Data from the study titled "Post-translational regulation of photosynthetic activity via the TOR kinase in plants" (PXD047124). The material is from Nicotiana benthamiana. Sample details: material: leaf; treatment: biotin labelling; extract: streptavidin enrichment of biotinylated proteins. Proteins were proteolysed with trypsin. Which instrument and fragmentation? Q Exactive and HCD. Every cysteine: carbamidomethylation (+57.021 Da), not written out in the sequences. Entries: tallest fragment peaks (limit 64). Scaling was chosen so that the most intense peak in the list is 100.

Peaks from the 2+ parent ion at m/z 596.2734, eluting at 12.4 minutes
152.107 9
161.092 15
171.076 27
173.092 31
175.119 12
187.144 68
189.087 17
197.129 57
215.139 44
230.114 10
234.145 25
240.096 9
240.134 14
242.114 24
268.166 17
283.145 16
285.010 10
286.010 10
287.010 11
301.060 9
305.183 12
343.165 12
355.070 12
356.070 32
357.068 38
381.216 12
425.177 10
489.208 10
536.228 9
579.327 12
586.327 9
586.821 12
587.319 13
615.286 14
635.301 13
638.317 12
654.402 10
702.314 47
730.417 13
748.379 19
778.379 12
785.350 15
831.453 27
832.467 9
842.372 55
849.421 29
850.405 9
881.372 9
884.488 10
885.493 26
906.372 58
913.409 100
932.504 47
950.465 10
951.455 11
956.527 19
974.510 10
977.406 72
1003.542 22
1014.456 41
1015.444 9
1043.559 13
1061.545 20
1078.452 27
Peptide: ITAGM[Oxidation]SSM[Oxidation]SFK
Confidence: near certain, 99%
Mods: oxidation on M5 and oxidation on M8
Formula: C49H82N12O18S2
Bonds covered: 7 of 10
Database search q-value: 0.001
Fragment ions:
152.107 9 n/a
161.092 15 n/a
171.076 27 n/a
173.092 31 n/a
175.119 12 n/a
187.144 68 a2
189.087 17 n/a
197.129 57 b2-H2O
215.139 44 b2
230.114 10 internal TAG
234.145 25 n/a
240.096 9 n/a
240.134 14 n/a
242.114 24 n/a
268.166 17 b3-H2O
283.145 16 n/a
285.010 10 n/a
286.010 10 n/a
287.010 11 n/a
301.060 9 n/a
305.183 12 n/a
343.165 12 n/a
355.070 12 n/a
356.070 32 n/a
357.068 38 n/a
381.216 12 y3
425.177 10 y7^2
489.208 10 y9^2
536.228 9 n/a
579.327 12 n/a
586.327 9 n/a
586.821 12 n/a
587.319 13 n/a
615.286 14 y5
635.301 13 n/a
638.317 12 y6-CH4SO
654.402 10 n/a
702.314 47 y6
730.417 13 n/a
748.379 19 n/a
778.379 12 n/a
785.350 15 y7-CH4SO
831.453 27 n/a
832.467 9 n/a
842.372 55 y8-CH4SO
849.421 29 n/a
850.405 9 n/a
881.372 9 n/a
884.488 10 n/a
885.493 26 n/a
906.372 58 y8
913.409 100 y9-CH4SO
932.504 47 n/a
950.465 10 n/a
951.455 11 n/a
956.527 19 n/a
974.510 10 n/a
977.406 72 y9
1003.542 22 n/a
1014.456 41 y10-CH4SO
1015.444 9 n/a
1043.559 13 n/a
1061.545 20 n/a
1078.452 27 y10